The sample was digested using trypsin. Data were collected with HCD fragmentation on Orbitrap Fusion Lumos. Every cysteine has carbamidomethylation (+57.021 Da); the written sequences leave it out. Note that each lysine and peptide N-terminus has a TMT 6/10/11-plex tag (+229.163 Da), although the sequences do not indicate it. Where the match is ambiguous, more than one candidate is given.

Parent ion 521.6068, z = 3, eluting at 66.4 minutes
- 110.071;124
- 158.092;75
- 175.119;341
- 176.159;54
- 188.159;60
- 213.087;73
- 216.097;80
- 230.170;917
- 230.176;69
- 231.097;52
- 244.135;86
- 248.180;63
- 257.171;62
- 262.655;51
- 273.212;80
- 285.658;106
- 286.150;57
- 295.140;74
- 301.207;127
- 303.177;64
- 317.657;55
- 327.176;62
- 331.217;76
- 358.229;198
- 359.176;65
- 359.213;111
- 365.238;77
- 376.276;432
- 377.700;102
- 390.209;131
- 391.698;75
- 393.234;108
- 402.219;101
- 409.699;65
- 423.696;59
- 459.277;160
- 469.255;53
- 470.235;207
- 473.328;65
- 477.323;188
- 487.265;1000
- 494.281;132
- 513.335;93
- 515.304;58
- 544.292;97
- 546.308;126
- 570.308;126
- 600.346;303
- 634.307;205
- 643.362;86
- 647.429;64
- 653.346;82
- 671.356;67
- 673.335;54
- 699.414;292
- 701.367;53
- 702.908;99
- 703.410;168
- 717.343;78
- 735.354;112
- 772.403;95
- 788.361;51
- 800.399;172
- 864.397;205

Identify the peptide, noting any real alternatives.
- AGEM(+15.99)TEVLPSQR, 0.99

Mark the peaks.
175.119 y1; 303.177 y2; 390.209 y3; 244.135 y4²⁺; 600.346 y5; 699.414 y6; 301.207 b1; 358.229 b2; 634.307 b4; 735.354 b5; 864.397 b6; 158.092 y1-NH3; 286.150 y2-NH3; 470.235 y4-NH3; 469.255 b3-H2O; 570.308 b4-CH4SO; 671.356 b5-CH4SO; 717.343 b5-H2O; 800.399 b6-CH4SO; 273.212 a1; 459.277 a3; 213.087 internal TE-H2O; 216.097 internal SQ; 231.097 internal TE; 230.170 whole tag

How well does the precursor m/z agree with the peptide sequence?
The error is +0.8 ppm, given a calculated m/z of 521.6064.

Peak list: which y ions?
y1, y2, y3, y4, y5 and y6.

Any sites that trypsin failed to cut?
The peptide contains none.